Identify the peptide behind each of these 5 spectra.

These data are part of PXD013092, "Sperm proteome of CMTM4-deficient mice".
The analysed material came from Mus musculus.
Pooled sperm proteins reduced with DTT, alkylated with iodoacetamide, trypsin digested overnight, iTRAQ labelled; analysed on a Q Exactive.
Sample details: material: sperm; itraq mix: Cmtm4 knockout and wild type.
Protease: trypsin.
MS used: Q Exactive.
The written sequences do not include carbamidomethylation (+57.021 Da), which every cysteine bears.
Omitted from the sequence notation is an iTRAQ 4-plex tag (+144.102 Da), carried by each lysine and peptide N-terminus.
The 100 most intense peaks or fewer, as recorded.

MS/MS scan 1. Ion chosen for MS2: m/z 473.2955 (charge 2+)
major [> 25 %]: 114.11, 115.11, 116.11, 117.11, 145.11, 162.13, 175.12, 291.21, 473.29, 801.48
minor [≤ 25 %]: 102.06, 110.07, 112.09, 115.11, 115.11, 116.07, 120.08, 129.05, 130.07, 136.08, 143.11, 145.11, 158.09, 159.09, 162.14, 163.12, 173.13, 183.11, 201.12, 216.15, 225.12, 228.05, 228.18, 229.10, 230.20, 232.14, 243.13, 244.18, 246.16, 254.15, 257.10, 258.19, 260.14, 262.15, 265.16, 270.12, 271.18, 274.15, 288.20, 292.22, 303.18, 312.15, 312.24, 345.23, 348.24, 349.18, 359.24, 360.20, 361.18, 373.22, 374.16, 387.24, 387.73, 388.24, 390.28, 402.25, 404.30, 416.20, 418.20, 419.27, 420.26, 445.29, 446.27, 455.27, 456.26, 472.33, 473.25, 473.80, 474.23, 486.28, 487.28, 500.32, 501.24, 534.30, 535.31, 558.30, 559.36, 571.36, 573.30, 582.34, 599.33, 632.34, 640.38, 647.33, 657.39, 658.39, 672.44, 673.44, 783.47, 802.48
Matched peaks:
- 175.12: y1
- 288.20: y2
- 446.27: y4
- 559.36: y5
- 672.44: y6
- 274.15: b1
- 387.24: b2
- 500.32: b3
- 571.36: b4
- 658.39: b5
- 158.09: y1-NH3
- 271.18: y2-NH3
- 640.38: b5-H2O
- 246.16: a1
- 359.24: a2
- 102.06: imm(E)
- 112.09: imm(R-NH3)
- 145.11: intact tag
- 114.11: tag reporter
- 115.11: tag reporter
- 115.11: tag reporter
- 115.11: tag reporter
- 116.11: tag reporter
- 117.11: tag reporter
- 388.24: b2 isotope
- 673.44: y6 isotope
Sequences that fit:
* ELLASLR (prob. 90%)
Calculated mass: 944.5777 Da
Mass error: -1.3 ppm
Stretches of unproven order: none

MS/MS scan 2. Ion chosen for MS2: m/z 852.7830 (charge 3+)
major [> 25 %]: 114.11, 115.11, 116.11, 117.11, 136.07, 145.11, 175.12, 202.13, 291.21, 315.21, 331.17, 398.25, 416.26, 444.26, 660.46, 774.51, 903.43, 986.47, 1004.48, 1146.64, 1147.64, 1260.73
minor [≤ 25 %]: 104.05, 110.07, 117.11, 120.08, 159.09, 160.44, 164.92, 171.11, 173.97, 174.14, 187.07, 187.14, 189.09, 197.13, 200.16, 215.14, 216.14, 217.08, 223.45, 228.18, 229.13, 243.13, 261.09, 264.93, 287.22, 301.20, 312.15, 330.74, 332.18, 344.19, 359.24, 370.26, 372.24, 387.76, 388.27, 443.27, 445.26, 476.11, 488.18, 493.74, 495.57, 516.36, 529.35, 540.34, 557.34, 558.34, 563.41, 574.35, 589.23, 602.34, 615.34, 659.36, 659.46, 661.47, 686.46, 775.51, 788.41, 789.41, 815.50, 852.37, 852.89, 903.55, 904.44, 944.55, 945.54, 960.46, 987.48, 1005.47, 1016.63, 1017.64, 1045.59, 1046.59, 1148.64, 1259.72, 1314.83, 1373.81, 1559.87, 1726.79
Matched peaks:
- 291.21: y1
- 563.41: y2
- 660.46: y3
- 330.74: y3++
- 774.51: y4
- 387.76: y4++
- 903.55: y5
- 1016.63: y6
- 202.13: b1
- 315.21: b2
- 416.26: b3
- 602.34: b4
- 659.36: b5
- 788.41: b6
- 903.43: b7
- 1004.48: b8
- 443.27: y5-H2O++
- 398.25: b3-H2O
- 986.47: b8-H2O
- 174.14: a1
- 287.22: a2
- 388.27: a3
- 574.35: a4
- 187.07: internal GE
- 187.14: internal IT-CO
- 189.09: internal DT-CO
- 197.13: internal IT-H2O
- 215.14: internal IT
- 217.08: internal DT
- 243.13: internal LE
- 261.09: internal ME
- 370.26: internal PK
- 488.18: internal WGED
- 104.05: imm(M)
- 136.07: imm(Y)
- 159.09: imm(W)
- 145.11: intact tag
- 114.11: tag reporter
- 115.11: tag reporter
- 116.11: tag reporter
- 117.11: tag reporter
- 117.11: tag reporter
- 661.47: y3 isotope
- 775.51: y4 isotope
- 789.41: b6 isotope
- 904.44: b7 isotope
- 987.48: b8-H2O isotope
- 1005.47: b8 isotope
- 1017.64: y6 isotope
Sequences that fit:
* GITWGEDTLMEYLENPKK (prob. 99%)
Calculated mass: 2555.3307 Da
Mass error: -1.4 ppm
Species: Mus musculus
Stretches of unproven order: L9-Y12

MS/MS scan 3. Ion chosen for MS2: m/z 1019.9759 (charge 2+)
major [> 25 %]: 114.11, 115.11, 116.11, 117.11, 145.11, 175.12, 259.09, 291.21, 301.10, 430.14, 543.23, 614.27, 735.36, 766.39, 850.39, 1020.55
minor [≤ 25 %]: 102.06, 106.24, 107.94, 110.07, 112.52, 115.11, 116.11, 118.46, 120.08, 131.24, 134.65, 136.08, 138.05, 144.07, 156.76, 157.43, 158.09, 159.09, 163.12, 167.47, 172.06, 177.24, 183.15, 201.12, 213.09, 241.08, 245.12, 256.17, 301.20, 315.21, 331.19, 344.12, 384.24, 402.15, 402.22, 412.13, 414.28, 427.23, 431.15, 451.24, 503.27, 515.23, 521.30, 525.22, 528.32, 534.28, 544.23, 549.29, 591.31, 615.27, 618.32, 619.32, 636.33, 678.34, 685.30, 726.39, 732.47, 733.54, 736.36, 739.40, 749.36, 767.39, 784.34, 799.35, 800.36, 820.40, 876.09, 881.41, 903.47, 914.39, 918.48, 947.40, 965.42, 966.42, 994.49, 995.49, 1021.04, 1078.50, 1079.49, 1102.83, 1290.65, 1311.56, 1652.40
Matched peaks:
- 175.12: y1
- 766.39: y7
- 881.41: y8
- 994.49: y9
- 331.19: b1
- 402.22: b2
- 549.29: b3
- 636.33: b4
- 158.09: y1-NH3
- 245.12: y2-NH3
- 618.32: b4-H2O
- 749.36: b5-H2O
- 521.30: a3
- 344.12: internal DGNG
- 120.08: imm(F)
- 136.08: imm(Y)
- 159.09: imm(W)
- 145.11: intact tag
- 114.11: tag reporter
- 115.11: tag reporter
- 115.11: tag reporter
- 116.11: tag reporter
- 116.11: tag reporter
- 117.11: tag reporter
- 619.32: b4-H2O isotope
- 767.39: y7 isotope
- 995.49: y9 isotope
Sequences that fit:
* WAFSMYDLDGNGYISR (prob. 99%)
Calculated mass: 2037.9376 Da
Mass error: -0.2 ppm
Stretches of unproven order: M5-D7, G10-S15

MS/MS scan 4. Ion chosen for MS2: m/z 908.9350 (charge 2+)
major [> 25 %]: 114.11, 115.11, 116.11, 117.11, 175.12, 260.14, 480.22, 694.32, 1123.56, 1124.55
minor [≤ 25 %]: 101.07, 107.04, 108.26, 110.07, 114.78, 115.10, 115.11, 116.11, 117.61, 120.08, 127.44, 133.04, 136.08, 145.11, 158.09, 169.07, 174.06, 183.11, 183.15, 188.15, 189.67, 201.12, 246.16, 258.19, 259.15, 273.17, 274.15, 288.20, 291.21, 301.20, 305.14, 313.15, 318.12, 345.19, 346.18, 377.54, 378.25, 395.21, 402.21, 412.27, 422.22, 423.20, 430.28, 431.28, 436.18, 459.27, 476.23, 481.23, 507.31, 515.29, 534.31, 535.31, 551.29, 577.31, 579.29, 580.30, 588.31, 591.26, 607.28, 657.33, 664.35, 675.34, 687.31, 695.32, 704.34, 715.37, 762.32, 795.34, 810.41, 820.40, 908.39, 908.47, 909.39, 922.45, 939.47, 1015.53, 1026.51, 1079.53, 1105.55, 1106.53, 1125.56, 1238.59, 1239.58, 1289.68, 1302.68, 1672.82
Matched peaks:
- 175.12: y1
- 577.31: y5
- 664.35: y6
- 939.47: y8
- 1026.51: y9
- 1123.56: y10
- 1238.59: y11
- 260.14: b1
- 423.20: b2
- 480.22: b3
- 579.29: b4
- 694.32: b5
- 158.09: y1-NH3
- 402.21: y3-NH3
- 922.45: y8-NH3
- 1105.55: y10-H2O
- 1106.53: y10-NH3
- 395.21: a2
- 551.29: a4
- 313.15: internal PSQ
- 101.07: imm(Q)
- 120.08: imm(F)
- 136.08: imm(Y)
- 145.11: intact tag
- 114.11: tag reporter
- 115.10: tag reporter
- 115.11: tag reporter
- 115.11: tag reporter
- 116.11: tag reporter
- 116.11: tag reporter
- 117.11: tag reporter
- 481.23: b3 isotope
- 580.30: b4 isotope
- 695.32: b5 isotope
- 1124.55: y10 isotope
- 1125.56: y10 2nd isotope
Sequences that fit:
* DYGVDPSQFSGTLMR (prob. 99%)
Calculated mass: 1815.8583 Da
Mass error: -1.6 ppm
Species: Mus musculus
Stretches of unproven order: Q8-F9, G11-M14

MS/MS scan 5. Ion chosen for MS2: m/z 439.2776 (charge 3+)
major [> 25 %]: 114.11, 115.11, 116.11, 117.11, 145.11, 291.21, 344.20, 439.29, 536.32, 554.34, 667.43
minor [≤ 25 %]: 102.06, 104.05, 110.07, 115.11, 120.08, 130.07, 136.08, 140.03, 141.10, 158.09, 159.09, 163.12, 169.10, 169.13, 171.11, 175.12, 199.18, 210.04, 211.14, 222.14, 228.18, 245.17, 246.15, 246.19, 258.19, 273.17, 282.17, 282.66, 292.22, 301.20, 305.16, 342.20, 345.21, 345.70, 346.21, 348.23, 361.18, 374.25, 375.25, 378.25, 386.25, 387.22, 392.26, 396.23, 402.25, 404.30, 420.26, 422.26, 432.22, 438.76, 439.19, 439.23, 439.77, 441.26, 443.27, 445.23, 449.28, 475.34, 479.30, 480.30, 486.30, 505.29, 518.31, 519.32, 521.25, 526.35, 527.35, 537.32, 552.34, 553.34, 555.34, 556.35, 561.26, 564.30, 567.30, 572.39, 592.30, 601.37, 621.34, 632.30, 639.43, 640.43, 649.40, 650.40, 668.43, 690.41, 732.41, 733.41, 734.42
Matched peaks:
- 291.21: y1
- 392.26: y2
- 479.30: y3
- 536.32: y4
- 649.40: y5
- 273.17: b1
- 344.20: b2
- 441.26: b3
- 554.34: b4
- 667.43: b5
- 374.25: y2-H2O
- 518.31: y4-H2O
- 245.17: a1
- 526.35: a4
- 639.43: a5
- 141.10: internal AP-CO
- 169.10: internal AP
- 171.11: internal IG
- 211.14: internal PL
- 145.11: intact tag
- 114.11: tag reporter
- 115.11: tag reporter
- 115.11: tag reporter
- 116.11: tag reporter
- 117.11: tag reporter
- 292.22: y1 isotope
- 345.21: b2 isotope
- 375.25: y2-H2O isotope
- 480.30: y3 isotope
- 527.35: a4 isotope
- 537.32: y4 isotope
- 555.34: b4 isotope
- 556.35: b4 2nd isotope
- 640.43: a5 isotope
- 650.40: y5 isotope
- 668.43: b5 isotope
Sequences that fit:
* QAPLLIGSTK (prob. 99%)
Calculated mass: 1314.8115 Da
Mass error: -0.4 ppm
Species: Mus musculus
Stretches of unproven order: none